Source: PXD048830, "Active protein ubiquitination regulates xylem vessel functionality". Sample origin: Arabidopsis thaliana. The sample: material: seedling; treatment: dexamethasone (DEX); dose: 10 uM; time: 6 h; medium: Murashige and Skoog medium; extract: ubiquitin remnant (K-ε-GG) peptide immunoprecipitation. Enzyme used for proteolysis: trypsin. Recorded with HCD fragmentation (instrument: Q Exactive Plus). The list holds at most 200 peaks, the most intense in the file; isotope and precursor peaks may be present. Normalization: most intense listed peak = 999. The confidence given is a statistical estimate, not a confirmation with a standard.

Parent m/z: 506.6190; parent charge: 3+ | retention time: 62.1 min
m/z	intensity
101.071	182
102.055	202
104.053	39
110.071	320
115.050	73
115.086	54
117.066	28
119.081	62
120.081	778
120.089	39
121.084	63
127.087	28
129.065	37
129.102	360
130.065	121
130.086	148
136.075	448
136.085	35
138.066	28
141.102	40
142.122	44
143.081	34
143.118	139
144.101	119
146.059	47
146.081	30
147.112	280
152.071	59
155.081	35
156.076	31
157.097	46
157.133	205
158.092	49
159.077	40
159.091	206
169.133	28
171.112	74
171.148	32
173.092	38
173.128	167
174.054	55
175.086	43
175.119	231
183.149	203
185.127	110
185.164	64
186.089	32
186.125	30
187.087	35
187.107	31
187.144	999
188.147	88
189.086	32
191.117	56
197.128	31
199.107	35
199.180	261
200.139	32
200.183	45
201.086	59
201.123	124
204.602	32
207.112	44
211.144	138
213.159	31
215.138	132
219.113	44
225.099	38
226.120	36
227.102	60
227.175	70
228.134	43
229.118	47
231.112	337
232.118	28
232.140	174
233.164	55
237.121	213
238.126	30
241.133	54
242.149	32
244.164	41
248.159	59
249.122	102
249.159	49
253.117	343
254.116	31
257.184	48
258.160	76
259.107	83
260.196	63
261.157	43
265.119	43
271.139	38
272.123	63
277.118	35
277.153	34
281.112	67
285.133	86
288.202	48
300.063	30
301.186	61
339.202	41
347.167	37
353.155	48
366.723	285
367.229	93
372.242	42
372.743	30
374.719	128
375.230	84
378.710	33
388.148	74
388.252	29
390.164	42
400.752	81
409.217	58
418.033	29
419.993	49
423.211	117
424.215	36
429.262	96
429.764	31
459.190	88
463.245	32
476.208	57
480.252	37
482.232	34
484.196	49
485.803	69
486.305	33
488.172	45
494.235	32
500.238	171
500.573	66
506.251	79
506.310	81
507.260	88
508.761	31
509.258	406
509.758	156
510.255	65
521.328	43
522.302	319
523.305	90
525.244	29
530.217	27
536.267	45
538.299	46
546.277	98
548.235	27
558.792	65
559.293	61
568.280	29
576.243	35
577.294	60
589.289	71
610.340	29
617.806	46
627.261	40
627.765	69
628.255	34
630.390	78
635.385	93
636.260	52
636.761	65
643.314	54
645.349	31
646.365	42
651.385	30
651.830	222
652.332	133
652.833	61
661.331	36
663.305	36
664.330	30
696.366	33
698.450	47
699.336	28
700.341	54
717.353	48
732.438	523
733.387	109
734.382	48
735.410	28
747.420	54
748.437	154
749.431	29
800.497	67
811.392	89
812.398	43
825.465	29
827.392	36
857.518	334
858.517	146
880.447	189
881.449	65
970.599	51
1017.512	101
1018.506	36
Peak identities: 101.071 -> Q immonium; 102.055 -> a1; 120.081 -> F immonium; 121.084 -> F immonium isotope; 129.102 -> y1-H2O; 130.086 -> y1-NH3; 147.112 -> y1; 249.122 -> a2; 259.107 -> b2-H2O; 260.196 -> y2; 277.118 -> b2; 372.242 -> y5++; 372.743 -> y5++ isotope; 388.148 -> b3-H2O; 388.252 -> y3; 400.752 -> y6++; 429.262 -> y7++; 429.764 -> y7++ isotope; 459.190 -> b4-H2O; 485.803 -> y8++; 486.305 -> y8++ isotope; 521.328 -> y9++; 530.217 -> b5-H2O; 548.235 -> b5; 630.390 -> y4; 800.497 -> y6; 857.518 -> y7; 858.517 -> y7 isotope; 970.599 -> y8
Possible peptides: {"EFEAAIGGLK[+114.0429]QIK": "good"}
Molecular formula: C68H112N18O21 | Precursor mass error: +6.7 ppm | Backbone bonds with an ion: 10 of 12 | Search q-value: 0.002